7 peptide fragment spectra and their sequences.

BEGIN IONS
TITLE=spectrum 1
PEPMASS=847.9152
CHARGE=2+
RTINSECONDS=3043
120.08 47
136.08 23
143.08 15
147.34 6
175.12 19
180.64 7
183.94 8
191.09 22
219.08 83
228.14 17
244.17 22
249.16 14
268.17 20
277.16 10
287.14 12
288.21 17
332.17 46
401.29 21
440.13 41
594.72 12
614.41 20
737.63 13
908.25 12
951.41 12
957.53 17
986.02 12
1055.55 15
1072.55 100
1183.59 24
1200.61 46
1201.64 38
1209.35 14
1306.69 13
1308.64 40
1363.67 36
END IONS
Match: SMLYQDNNDNVILR 0.99
Modifications: none | Precursor mass error: +3.8 ppm | Bonds covered: 9 of 13 | Taxon: Homo sapiens
Peaks accounted for: y1+ (175.12) | y2+ (288.21) | y3+ (401.29) | y5+ (614.41) | y8+ (957.53) | y9+ (1072.55) | y10+ (1200.61) | y11+ (1363.67) | b2+ (219.08) | b3+ (332.17) | y10-NH3+ (1183.59) | a2+ (191.09) | int. LY-CO (249.16) | int. LY (277.16) | imm. Y (136.08)

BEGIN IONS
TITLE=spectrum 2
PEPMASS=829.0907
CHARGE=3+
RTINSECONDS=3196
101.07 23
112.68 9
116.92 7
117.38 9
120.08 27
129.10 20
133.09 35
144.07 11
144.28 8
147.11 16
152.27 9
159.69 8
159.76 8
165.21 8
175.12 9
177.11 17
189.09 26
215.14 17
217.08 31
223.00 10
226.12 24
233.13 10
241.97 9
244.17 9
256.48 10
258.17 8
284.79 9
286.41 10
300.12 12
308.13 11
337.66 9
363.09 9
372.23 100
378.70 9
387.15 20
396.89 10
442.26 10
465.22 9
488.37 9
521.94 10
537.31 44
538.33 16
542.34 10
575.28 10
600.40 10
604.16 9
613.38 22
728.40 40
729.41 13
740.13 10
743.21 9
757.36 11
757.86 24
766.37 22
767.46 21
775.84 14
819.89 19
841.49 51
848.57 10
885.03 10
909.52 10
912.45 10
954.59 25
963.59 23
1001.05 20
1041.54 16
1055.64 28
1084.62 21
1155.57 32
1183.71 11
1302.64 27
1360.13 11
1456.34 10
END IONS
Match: DTTSAVIHSENFQTLLDAGLPQK 0.90
Modifications: none | Precursor mass error: +0.3 ppm | Bonds covered: 10 of 22 | Taxon: Homo sapiens
Peaks accounted for: y1+ (147.11) | y3+ (372.23) | y5+ (542.34) | y6+ (613.38) | y7+ (728.40) | y8+ (841.49) | b2+ (217.08) | b6+ (575.28) | b9+ (912.45) | b14++ (766.37) | y1-H2O+ (129.10) | b3-H2O+ (300.12) | b4-H2O+ (387.15) | b14-H2O++ (757.36) | b14-NH3++ (757.86) | a2+ (189.09) | imm. Q (101.07) | imm. F (120.08)

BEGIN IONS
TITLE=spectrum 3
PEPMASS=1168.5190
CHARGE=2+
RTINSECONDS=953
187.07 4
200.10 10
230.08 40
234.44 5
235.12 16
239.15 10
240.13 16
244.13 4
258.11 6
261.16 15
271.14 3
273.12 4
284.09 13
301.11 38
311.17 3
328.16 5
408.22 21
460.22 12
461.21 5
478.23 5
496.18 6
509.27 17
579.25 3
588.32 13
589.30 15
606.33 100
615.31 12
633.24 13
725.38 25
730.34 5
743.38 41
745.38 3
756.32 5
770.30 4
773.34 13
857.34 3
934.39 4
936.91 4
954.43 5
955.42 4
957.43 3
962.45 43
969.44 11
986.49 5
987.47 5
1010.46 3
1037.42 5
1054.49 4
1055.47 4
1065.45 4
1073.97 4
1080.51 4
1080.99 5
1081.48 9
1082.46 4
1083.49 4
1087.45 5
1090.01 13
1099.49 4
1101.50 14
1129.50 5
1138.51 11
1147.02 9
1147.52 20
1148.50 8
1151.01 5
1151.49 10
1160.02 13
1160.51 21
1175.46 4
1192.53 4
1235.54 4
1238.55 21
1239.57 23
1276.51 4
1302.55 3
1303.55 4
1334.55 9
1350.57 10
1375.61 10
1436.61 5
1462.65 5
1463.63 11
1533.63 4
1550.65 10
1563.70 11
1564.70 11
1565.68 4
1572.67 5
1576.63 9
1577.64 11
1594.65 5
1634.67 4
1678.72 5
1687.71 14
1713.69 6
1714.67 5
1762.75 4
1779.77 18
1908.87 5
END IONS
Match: (carb)-DAAQKTDTSHHDQDHPTFNK 0.99
Modifications: carbamylation on the N-terminus | Precursor mass error: +0.9 ppm | Bonds covered: 16 of 19 | Taxon: Homo sapiens
Peaks accounted for: y2+ (261.16) | y3+ (408.22) | y4+ (509.27) | y5+ (606.33) | y6+ (743.38) | y9+ (1101.50) | y10+ (1238.55) | y11+ (1375.61) | y12+ (1462.65) | y13+ (1563.70) | y14+ (1678.72) | y15+ (1779.77) | y16++ (954.43) | b2+ (230.08) | b3+ (301.11) | b7+ (773.34) | b11+ (1235.54) | b12+ (1350.57) | y2-NH3+ (244.13) | y5-H2O+ (588.32) | y5-NH3+ (589.30) | y6-H2O+ (725.38) | y8-NH3+ (969.44) | y9-H2O+ (1083.49) | y15-NH3+ (1762.75) | y19-H2O++ (1080.51) | y19-NH3++ (1080.99) | b7-NH3+ (756.32) | b14-NH3+ (1576.63) | b15-NH3+ (1713.69) | b15-NH3++ (857.34) | a3+ (273.12) | int. AQ (200.10) | int. HP (235.12) | int. AAQ (271.14) | int. PTFN (460.22) | int. HDQD (496.18) | y10+ isotope (1239.57) | y13+ isotope (1564.70) | b14-NH3+ isotope (1577.64)

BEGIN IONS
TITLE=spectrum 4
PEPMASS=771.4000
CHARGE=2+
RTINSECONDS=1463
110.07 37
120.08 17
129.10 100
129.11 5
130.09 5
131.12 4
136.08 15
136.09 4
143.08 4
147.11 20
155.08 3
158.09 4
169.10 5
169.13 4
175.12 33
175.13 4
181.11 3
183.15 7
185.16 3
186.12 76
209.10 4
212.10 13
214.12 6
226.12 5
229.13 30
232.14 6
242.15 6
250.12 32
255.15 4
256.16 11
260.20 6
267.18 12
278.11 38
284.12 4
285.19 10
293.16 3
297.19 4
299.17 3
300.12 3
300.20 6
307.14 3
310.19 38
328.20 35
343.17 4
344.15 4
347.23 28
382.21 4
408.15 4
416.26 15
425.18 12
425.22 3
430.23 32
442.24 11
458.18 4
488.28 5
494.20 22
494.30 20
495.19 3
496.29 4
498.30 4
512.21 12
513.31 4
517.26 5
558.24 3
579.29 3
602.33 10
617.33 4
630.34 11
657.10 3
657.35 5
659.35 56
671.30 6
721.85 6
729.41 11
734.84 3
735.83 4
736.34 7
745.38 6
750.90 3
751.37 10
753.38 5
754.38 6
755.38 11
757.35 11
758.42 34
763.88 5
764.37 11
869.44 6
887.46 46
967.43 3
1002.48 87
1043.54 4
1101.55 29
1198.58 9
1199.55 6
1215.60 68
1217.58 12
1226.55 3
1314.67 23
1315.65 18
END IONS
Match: (ac)-GKVNVDEVGGEALGR 0.98
Modifications: acetylation on the N-terminus | Precursor mass error: +0.6 ppm | Bonds covered: 11 of 14 | Taxon: Homo sapiens
Peaks accounted for: y1+ (175.12) | y2+ (232.14) | y4+ (416.26) | y6+ (602.33) | y7+ (659.35) | y8+ (758.42) | y9+ (887.46) | y10+ (1002.48) | y11+ (1101.55) | y12+ (1215.60) | y13+ (1314.67) | y1-NH3+ (158.09) | y3-NH3+ (328.20) | y9-H2O+ (869.44) | y12-NH3+ (1198.58) | int. VGG (214.12) | int. ALG (242.15) | int. VDE (344.15)

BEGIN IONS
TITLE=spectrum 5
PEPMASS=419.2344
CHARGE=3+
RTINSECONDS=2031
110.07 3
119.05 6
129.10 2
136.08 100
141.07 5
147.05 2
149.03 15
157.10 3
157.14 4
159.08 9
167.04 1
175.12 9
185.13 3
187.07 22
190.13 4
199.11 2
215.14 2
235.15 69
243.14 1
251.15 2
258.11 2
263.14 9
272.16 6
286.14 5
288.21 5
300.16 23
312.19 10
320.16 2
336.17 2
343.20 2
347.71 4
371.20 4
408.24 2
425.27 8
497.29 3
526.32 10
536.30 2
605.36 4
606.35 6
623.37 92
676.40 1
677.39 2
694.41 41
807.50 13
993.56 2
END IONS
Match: YVGEIAPTHLR 0.99
Modifications: none | Precursor mass error: +7.4 ppm | Bonds covered: 9 of 10 | Taxon: Homo sapiens
Peaks accounted for: y1+ (175.12) | y2+ (288.21) | y3+ (425.27) | y4+ (526.32) | y5+ (623.37) | y5++ (312.19) | y6+ (694.41) | y6++ (347.71) | y7+ (807.50) | y9+ (993.56) | y9++ (497.29) | b2+ (263.14) | b3+ (320.16) | y3-NH3+ (408.24) | y5-H2O+ (605.36) | y5-NH3+ (606.35) | y6-H2O+ (676.40) | y6-NH3+ (677.39) | a2+ (235.15) | int. VG-CO (129.10) | int. VG (157.10) | int. IA-CO (157.14) | int. GE-CO (159.08) | int. IA (185.13) | int. GE (187.07) | int. PT (199.11) | int. EI-CO (215.14) | int. EI (243.14) | int. HL (251.15) | int. VGE (286.14) | int. GEI (300.16) | int. PTH (336.17) | int. GEIA (371.20) | imm. H (110.07) | imm. Y (136.08)

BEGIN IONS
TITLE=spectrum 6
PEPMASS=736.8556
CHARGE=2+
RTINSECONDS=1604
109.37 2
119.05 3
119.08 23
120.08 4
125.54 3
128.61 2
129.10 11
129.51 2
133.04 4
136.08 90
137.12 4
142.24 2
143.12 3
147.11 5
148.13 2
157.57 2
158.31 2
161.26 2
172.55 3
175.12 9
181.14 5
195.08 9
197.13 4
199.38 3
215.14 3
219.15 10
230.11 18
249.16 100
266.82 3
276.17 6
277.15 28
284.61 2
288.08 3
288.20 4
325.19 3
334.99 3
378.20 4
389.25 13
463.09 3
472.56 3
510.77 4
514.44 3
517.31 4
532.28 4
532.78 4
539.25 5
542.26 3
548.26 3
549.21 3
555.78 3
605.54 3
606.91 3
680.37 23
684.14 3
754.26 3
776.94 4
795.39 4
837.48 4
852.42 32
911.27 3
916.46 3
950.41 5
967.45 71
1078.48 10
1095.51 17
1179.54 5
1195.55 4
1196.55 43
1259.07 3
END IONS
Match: YITQN(deam)GDYQLRT 0.99
Modifications: deamidation on N5 | Precursor mass error: +1.6 ppm | Bonds covered: 9 of 11 | Taxon: Homo sapiens
Peaks accounted for: y2+ (276.17) | y3+ (389.25) | y4+ (517.31) | y5+ (680.37) | y6+ (795.39) | y7+ (852.42) | y8+ (967.45) | y9+ (1095.51) | y9++ (548.26) | y10+ (1196.55) | b2+ (277.15) | b3+ (378.20) | y8-NH3+ (950.41) | y9-NH3+ (1078.48) | y9-H2O++ (539.25) | b10-H2O+ (1179.54) | a2+ (249.16) | int. IT-H2O (197.13) | int. IT (215.14) | int. TQ (230.11) | int. N(deam)GD (288.08) | imm. Y (136.08)

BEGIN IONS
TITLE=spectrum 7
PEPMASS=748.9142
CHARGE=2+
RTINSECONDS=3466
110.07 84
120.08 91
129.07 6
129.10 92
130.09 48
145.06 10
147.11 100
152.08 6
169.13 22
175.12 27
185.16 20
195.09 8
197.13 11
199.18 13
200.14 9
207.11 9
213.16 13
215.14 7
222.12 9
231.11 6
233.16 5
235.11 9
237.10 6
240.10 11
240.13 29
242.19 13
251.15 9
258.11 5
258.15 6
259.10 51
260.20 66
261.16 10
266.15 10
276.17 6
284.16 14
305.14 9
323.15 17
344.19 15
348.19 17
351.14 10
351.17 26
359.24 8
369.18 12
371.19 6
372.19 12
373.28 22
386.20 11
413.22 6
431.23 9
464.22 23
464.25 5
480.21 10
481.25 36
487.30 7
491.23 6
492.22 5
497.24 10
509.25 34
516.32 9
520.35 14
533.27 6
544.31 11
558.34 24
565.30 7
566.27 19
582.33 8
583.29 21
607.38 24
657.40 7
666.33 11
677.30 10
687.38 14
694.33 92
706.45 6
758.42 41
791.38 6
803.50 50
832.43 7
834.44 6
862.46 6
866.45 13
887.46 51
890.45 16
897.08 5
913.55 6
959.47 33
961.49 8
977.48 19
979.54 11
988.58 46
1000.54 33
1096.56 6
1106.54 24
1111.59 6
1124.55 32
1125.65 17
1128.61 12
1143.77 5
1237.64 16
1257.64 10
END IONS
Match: SGNLHGQPVSFLLK 0.99
Modifications: none | Precursor mass error: -0.6 ppm | Bonds covered: 12 of 13 | Taxon: Homo sapiens
Peaks accounted for: y1+ (147.11) | y2+ (260.20) | y3+ (373.28) | y4+ (520.35) | y5+ (607.38) | y6+ (706.45) | y7+ (803.50) | y9+ (988.58) | y10+ (1125.65) | b2+ (145.06) | b3+ (259.10) | b4+ (372.19) | b5+ (509.25) | b6+ (566.27) | b7+ (694.33) | b8+ (791.38) | b9+ (890.45) | b10+ (977.48) | b11+ (1124.55) | b12+ (1237.64) | y1-H2O+ (129.10) | y1-NH3+ (130.09) | y2-H2O+ (242.19) | y8-H2O+ (913.55) | b5-H2O+ (491.23) | b5-NH3+ (492.22) | b7-NH3+ (677.30) | b10-H2O+ (959.47) | b11-H2O+ (1106.54) | a3+ (231.11) | a4+ (344.19) | a5+ (481.25) | a7+ (666.33) | a9+ (862.46) | int. PV-CO (169.13) | int. HG (195.09) | int. PV (197.13) | int. SF-CO (207.11) | int. FL-CO (233.16) | int. SF (235.11) | int. LH (251.15) | int. FL (261.16) | int. PVS-H2O (266.15) | int. PVS (284.16) | int. HGQ (323.15) | int. SFL (348.19) | int. PVSF (431.23) | int. PVSFL (544.31) | int. PVSFLL (657.40) | imm. H (110.07) | imm. F (120.08)

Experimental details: The sample is from Homo sapiens. Tandem mass spectra were obtained by HCD.